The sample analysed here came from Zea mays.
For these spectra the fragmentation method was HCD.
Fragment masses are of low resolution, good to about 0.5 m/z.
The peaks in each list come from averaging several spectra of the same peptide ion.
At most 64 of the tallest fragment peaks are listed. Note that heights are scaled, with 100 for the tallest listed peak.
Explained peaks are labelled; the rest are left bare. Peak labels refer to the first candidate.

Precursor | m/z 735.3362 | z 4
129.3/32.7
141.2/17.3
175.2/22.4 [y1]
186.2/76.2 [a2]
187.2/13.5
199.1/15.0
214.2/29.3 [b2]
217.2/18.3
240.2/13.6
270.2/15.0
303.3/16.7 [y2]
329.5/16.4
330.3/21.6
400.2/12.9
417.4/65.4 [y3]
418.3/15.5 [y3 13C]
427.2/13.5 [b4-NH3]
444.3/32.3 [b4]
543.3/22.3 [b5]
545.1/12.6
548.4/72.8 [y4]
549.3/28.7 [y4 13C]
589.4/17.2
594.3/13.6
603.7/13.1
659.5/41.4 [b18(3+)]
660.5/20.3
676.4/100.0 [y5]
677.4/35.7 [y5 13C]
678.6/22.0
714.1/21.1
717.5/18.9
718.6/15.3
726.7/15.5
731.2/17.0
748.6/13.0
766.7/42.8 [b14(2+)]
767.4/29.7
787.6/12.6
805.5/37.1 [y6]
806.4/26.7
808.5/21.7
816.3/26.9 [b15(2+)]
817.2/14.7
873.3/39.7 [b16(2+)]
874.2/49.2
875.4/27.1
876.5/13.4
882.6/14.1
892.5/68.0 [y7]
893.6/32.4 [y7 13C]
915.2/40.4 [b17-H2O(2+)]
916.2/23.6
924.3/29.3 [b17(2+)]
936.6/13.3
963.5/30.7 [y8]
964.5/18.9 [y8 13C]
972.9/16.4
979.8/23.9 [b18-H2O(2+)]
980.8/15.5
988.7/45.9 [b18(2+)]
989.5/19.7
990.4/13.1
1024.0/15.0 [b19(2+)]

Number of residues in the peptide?
Number of residues: 26.

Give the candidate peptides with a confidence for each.
#1 NVDDVISLNHHSEAVDTEASEQMNQR (high, 99%)

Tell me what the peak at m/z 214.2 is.
m/z 214.2 is assigned as b2, that is, the first 2 residues (NV), charge 1+.

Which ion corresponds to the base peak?
The ion at m/z 676.4 is y5, corresponding to the last 5 residues (QMNQR), charge 1+.